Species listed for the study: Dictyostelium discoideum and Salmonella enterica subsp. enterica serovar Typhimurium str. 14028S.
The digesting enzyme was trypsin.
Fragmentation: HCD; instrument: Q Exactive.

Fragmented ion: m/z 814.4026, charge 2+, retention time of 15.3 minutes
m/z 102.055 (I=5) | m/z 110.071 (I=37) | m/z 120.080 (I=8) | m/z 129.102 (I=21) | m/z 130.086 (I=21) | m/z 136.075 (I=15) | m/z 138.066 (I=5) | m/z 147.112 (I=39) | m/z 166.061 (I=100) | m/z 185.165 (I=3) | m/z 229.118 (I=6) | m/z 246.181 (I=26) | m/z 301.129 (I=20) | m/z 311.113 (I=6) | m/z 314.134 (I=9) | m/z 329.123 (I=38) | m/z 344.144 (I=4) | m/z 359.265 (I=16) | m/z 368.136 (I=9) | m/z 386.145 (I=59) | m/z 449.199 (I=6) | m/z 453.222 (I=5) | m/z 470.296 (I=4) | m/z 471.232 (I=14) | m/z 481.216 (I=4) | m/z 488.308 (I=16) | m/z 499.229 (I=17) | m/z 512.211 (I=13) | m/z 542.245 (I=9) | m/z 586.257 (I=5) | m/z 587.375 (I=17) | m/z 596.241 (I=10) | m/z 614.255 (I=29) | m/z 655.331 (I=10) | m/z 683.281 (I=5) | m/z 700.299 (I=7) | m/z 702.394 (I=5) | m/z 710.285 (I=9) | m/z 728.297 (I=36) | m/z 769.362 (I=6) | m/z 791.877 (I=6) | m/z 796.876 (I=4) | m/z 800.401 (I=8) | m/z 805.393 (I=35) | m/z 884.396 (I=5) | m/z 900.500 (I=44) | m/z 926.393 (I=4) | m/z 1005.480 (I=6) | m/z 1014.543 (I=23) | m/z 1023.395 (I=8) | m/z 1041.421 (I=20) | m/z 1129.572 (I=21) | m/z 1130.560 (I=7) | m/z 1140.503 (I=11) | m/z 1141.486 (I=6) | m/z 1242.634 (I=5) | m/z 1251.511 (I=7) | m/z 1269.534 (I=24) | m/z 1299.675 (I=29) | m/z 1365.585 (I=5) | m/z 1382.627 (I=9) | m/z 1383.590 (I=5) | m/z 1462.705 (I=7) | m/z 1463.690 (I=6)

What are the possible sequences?
[Formyl]-HYGLDNPTDVELVK
Reliability: good, 90%

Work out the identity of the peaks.
- 102.055: Imm-E
- 110.071: Imm-H
- 129.102: y1-H2O
- 130.086: y1-NH3
- 136.075: Imm-Y
- 138.066: a1
- 147.112: y1
- 166.061: b1
- 229.118: LD internal
- 246.181: y2
- 301.129: a2
- 311.113: b2-H2O
- 314.134: PTD internal
- 329.123: b2
- 344.144: DVE internal
- 359.265: y3
- 368.136: b3-H2O
- 386.145: b3
- 449.199: YGLD internal
- 470.296: y4-H2O
- 471.232: a4
- 481.216: b4-H2O
- 488.308: y4
- 499.229: b4
- 512.211: b9-H2O^2
- 542.245: PTDVE internal
- 586.257: a5
- 587.375: y5
- 596.241: b5-H2O
- 614.255: b5
- 655.331: PTDVEL internal
- 700.299: a6
- 710.285: b6-H2O
- 728.297: b6
- 805.393: precursor-H2O^2
- 900.500: y8
- 926.393: b8
- 1014.543: y9
- 1041.421: b9
- 1129.572: y10
- 1269.534: b11
- 1299.675: y12
- 1365.585: b12-NH3
- 1382.627: b12

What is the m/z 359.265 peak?
The ion y3 gives the peak at m/z 359.265; it corresponds to the last 3 residues (LVK), charge 1+.

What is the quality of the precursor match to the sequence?
The mass error is +1.0 ppm, as the calculated m/z is 814.4018.

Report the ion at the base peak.
The ion b1 accounts for m/z 166.061: the first residue (H), charge 1+.